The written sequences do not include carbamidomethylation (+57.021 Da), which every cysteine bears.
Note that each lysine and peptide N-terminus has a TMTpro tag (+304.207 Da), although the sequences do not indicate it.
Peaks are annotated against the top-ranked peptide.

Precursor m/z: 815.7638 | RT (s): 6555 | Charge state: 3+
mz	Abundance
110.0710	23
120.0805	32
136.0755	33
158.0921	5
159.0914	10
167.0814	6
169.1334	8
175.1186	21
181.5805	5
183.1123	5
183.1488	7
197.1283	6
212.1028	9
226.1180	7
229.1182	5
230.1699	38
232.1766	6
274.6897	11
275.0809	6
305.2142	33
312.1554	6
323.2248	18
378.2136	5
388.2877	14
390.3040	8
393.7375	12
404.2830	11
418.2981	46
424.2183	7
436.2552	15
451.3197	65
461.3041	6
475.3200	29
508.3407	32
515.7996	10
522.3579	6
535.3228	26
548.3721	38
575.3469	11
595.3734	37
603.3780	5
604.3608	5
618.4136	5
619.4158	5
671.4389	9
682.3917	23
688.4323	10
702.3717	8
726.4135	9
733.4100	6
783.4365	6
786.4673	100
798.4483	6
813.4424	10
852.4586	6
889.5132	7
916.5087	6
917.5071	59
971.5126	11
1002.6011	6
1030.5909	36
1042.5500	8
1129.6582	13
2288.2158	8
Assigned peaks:
451.3197	y1 +K
508.3407	y2 +G
595.3734	y3 +S
726.4135	y4 +M
813.4424	y5 +S
971.5126	y7 +GT
1042.5500	y8 +A
418.2981	b1 +L
475.3200	b2 +G
671.4389	b4 +PV
786.4673	b5 +D
917.5071	b6 +M
1030.5909	b7 +L
1129.6582	b8 +V
390.3040	a1
889.5132	a6
1002.6011	a7
169.1334	internal PV-CO
197.1283	internal PV
275.0809	internal NC
312.1554	internal PVD
305.2142	cleaved tag
Likeliest peptide: LGPVDMLVNCAGTSMSGK
Confidence: secure
Not ruled out: nothing close
Molecular formula: C91[13C]14H179N23[15N]4O32S3; Mass error: -1.1 ppm; Cleavages seen: 14 of 17

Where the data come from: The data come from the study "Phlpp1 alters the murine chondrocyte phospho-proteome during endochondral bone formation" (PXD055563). The sample was prepared from Mus musculus. The enzyme used for digestion was trypsin. Spectrometer: Orbitrap Fusion Lumos.